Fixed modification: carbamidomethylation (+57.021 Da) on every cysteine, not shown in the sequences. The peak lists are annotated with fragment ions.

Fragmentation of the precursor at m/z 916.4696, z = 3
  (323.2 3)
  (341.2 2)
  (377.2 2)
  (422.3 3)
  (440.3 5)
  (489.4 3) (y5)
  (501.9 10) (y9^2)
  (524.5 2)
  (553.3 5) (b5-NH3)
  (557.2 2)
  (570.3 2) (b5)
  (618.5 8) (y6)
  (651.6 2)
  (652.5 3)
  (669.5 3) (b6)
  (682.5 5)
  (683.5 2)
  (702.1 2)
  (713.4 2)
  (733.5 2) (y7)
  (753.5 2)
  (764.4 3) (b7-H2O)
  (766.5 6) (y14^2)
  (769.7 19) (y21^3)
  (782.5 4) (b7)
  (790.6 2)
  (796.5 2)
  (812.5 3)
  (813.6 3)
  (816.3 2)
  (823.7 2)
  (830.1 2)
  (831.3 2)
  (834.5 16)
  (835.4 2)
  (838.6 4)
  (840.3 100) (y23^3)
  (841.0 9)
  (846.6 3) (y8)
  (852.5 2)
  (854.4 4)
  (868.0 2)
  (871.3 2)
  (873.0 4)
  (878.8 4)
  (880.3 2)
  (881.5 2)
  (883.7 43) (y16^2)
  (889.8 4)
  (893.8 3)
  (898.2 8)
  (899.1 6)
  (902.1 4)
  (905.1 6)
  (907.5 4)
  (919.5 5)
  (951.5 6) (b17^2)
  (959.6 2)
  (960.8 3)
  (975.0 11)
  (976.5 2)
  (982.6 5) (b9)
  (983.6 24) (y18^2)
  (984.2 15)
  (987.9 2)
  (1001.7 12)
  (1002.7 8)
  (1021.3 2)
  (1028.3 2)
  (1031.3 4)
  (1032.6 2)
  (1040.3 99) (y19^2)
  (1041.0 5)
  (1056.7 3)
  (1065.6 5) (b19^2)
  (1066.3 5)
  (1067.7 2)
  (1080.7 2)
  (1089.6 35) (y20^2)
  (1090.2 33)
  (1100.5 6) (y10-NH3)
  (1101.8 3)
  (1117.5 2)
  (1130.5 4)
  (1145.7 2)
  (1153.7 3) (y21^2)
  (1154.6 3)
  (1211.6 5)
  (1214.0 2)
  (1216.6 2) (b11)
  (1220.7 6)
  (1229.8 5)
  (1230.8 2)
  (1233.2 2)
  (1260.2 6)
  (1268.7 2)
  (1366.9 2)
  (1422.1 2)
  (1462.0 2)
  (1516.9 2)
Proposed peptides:
1) NDPDKVLEAPHTTVIDRLDEATAAR (almost certain)
Molecular formula: C116H191N35O42
Monoisotopic mass: 2746.3886 Da
Share of listed intensity explained: 56%
Order taken from the database: N1-D2, P3-D4, E8-A9, P10-H11, T12-D16, A21-R25

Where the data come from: Origin (species): Staphylococcus aureus subsp. aureus str. Newman. Cleavage enzyme: trypsin. Note that fragmentation was by CID. Fragments were measured at unit resolution, so match them within 0.5 m/z.